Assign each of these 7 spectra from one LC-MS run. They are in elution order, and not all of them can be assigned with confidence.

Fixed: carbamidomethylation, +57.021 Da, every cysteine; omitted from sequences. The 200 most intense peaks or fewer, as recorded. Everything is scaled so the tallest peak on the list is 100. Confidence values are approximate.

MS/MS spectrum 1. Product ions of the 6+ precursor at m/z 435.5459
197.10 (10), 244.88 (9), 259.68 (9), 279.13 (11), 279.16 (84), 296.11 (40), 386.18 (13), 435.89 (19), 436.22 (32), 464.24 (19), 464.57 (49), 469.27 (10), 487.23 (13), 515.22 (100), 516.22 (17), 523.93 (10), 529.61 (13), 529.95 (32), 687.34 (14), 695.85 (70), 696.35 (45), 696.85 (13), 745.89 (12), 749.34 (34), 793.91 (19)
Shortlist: {"GRDGEIACYPVSENHHEGGVLRR": "60%", "other": "40%"}
Measured neutral mass: 2607.232 Da
Peak labels: 197.10 is b2-NH3; 386.18 is b4; 464.24 is y12+++; 515.22 is b5; 516.22 is b5 13C; 529.61 is y14+++; 687.34 is y12-NH3++; 695.85 is y12++; 696.35 is y12++ 13C; 696.85 is y12++ 13C2; 793.91 is y14++

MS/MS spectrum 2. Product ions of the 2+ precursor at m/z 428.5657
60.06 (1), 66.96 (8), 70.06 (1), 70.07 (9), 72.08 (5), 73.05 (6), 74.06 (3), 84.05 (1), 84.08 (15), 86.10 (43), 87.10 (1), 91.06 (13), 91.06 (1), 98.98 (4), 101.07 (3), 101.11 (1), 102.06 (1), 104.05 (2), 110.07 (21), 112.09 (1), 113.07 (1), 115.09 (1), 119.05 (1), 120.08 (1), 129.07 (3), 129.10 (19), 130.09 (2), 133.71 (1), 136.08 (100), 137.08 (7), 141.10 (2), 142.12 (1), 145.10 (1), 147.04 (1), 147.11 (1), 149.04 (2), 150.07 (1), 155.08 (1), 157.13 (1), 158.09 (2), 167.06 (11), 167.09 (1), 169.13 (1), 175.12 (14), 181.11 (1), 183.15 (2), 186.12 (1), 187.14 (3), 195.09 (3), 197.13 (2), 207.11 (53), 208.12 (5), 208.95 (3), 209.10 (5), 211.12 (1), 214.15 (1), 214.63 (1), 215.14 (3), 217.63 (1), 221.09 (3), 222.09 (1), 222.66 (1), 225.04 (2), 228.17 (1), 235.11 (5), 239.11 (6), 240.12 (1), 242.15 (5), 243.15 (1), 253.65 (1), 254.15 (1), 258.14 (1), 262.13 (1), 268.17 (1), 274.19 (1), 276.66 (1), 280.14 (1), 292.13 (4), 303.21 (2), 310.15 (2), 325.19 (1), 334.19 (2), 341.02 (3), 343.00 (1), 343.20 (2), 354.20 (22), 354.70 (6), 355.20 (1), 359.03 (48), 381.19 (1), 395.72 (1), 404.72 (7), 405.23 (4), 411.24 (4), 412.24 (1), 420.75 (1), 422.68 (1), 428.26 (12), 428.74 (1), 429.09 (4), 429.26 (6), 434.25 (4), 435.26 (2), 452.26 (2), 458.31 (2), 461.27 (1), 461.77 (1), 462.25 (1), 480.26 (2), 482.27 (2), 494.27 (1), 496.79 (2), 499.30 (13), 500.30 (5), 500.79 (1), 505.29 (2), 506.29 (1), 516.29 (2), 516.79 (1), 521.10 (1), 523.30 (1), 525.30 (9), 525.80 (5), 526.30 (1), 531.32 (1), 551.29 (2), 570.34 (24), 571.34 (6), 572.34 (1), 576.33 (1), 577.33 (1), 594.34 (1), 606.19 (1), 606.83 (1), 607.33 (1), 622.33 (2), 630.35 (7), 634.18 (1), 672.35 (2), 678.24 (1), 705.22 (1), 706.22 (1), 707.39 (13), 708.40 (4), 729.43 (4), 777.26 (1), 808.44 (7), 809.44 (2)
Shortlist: no confident match
Measured neutral mass: 855.117 Da
Some peaks fit a peptide that may have been co-isolated: AYGALTHAAPGVR (3+), giving 175.12 is y1; 235.11 is b2; 274.19 is y2; 292.13 is b3; 428.26 is y4; 499.30 is y5; 570.34 is y6; 707.39 is y7; 808.44 is y8

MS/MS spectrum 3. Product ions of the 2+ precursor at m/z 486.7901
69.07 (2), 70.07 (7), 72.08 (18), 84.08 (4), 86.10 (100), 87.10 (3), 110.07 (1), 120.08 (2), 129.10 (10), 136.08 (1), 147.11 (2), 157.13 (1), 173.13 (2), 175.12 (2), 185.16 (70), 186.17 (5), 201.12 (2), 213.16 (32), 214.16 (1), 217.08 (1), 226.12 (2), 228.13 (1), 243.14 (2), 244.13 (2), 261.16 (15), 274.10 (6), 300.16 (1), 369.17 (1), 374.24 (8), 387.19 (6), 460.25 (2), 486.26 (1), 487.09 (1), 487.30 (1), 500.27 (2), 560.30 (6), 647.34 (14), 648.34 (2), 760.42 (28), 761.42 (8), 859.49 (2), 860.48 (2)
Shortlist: {"LVLDEKQK": "30%", "LLVDEKQK": "5%", "other": "65%"}
These differ by one swap of neighbours.
Measured neutral mass: 971.566 Da
Peak labels for the first candidate: 72.08 is imm V; 84.08 is imm K-NH3; 86.10 is imm L/I; 87.10 is imm L/I 13C; 129.10 is y1-H2O; 147.11 is y1; 185.16 is a2; 186.17 is a2 13C; 213.16 is b2; 214.16 is b2 13C; 647.34 is y5; 648.34 is y5 13C; 760.42 is y6; 761.42 is y6 13C; 859.49 is y7

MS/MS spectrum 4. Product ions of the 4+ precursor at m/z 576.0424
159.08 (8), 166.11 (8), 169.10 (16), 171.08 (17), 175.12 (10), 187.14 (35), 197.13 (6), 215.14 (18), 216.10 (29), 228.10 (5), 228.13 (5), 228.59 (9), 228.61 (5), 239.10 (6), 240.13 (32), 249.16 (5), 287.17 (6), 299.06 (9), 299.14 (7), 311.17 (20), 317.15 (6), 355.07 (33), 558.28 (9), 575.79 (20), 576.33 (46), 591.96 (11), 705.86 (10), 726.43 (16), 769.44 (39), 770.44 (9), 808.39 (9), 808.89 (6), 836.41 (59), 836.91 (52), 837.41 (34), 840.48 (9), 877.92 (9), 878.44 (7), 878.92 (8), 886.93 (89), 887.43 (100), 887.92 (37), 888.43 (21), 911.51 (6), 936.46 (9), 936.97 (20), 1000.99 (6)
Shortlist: {"ITSGAVTGGFSEQKLESDRYR": "90%"}
Species: Caulobacter vibrioides; Measured neutral mass: 2300.140 Da
Peak labels: 175.12 is y1; 187.14 is a2; 197.13 is b2-H2O; 215.14 is b2; 216.10 is internal SGA; 228.13 is internal GAV; 317.15 is internal TSGA; 705.86 is y11++; 836.41 is y14++; 836.91 is y14++ 13C; 837.41 is y14++ 13C2; 886.93 is y15++; 887.43 is y15++ 13C; 936.46 is y16++

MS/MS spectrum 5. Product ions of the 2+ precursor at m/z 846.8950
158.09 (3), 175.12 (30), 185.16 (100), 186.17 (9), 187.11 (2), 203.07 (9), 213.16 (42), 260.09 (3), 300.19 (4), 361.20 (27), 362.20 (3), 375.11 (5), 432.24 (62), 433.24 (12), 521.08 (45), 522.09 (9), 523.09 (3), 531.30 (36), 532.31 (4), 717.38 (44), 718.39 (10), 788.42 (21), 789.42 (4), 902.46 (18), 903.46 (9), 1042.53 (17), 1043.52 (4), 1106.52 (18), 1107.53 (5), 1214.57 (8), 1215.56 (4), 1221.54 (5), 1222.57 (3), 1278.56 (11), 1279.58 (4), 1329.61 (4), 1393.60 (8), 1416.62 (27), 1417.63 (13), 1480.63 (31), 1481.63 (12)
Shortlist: {"IVSDGNGM[Oxidation]NAWVAWR picked at isotope +1": "90%"}
Measured neutral mass: 1691.775 Da (M+1 peak)
Peak labels: 158.09 is y1-NH3; 175.12 is y1; 185.16 is a2; 186.17 is a2 13C; 187.11 is internal VS; 203.07 is internal SD; 213.16 is b2; 260.09 is internal SDG; 300.19 is b3; 361.20 is y2; 362.20 is y2 13C; 432.24 is y3; 433.24 is y3 13C; 531.30 is y4; 532.31 is y4 13C; 717.38 is y5; 718.39 is y5 13C; 788.42 is y6; 789.42 is y6 13C; 902.46 is y7; 903.46 is y7 13C; 1042.53 is y9-CH4SO; 1106.52 is y9; 1107.53 is y9 13C

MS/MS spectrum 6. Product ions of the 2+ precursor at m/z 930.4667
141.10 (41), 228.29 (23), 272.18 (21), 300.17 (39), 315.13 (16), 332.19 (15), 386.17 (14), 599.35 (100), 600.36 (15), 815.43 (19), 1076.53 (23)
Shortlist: {"IWAQDAVNFTDPAVNAK": "90%"}
Species: Caulobacter vibrioides; Measured neutral mass: 1858.919 Da
Peak labels: 272.18 is a2; 300.17 is b2; 315.13 is internal AQD; 332.19 is y3; 599.35 is y6; 600.36 is y6 13C; 815.43 is y8; 1076.53 is y10

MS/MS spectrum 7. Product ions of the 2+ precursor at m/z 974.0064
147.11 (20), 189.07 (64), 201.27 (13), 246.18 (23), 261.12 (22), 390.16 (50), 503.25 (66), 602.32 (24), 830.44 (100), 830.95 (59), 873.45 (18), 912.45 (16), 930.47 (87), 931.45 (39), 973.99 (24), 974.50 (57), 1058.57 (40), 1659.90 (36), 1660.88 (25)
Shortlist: {"GMVPYEIVKGPTGDAWVK": "90%"}
Species: Caulobacter vibrioides; Measured neutral mass: 1945.998 Da
Peak labels: 147.11 is y1; 189.07 is b2; 246.18 is y2; 261.12 is internal PY; 390.16 is internal PYE; 503.25 is internal PYEI; 602.32 is internal PYEIV; 830.44 is y15++; 830.95 is y15++ 13C; 873.45 is y8; 930.47 is y9; 1058.57 is y10

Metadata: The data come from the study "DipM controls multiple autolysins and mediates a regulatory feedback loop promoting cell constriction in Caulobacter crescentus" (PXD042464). Taxon: Caulobacter vibrioides. Recorded for this sample: strain: NA1000 derivative; material: cells; extract: anti-FLAG co-immunoprecipitation after formaldehyde crosslinking. Peptides were generated by digestion with trypsin. The measurements used Q Exactive Plus as the mass spectrometer and HCD for fragmentation.